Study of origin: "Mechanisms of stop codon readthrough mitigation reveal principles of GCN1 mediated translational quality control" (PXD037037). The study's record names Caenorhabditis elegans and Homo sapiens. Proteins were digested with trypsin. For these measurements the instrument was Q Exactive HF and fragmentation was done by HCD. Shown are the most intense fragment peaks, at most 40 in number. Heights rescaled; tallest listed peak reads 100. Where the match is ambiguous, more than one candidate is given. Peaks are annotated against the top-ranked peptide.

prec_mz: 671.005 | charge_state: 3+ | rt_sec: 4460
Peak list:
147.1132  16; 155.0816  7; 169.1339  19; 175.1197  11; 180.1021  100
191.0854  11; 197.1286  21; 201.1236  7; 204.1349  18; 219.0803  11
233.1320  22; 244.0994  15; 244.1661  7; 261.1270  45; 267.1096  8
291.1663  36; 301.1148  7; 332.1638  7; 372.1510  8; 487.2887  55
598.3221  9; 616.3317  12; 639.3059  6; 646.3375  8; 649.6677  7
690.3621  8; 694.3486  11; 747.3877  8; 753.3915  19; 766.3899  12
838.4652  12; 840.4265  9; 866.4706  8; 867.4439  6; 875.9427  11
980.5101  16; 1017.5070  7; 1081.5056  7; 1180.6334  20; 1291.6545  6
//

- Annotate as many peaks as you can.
  y1 147.1132; int(M[+15.9949]A-CO) 191.0854; b2-CH4SO 197.1286; int(SL) 201.1236; y2 204.1349; int(M[+15.9949]A) 219.0803; a2 233.1320; b2 261.1270; int(HE) 267.1096; y3 291.1663; int(GEN) 301.1148; b3 332.1638; int(AGEN) 372.1510; y5 487.2887; y6-H2O 598.3221; y6 616.3317; b7-CH4SO 639.3059; y12-NH3++ 646.3375; parent-CH4SO+++ 649.6677; y13++ 690.3621; y14++ 747.3877; y7 753.3915; y16++ 840.4265; y8 866.4706; y17++ 875.9427; y9 980.5101; y11 1180.6334; y12-NH3 1291.6545

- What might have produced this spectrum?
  {"IM[+15.9949]AGENAQSLNLHEPVSGK": "99%"}

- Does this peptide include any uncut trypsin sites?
  No site was missed.

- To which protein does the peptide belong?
  Amidase domain-containing protein (CELE_Y53F4B.18, Q9NAB7, Caenorhabditis elegans), residues 288 to 306.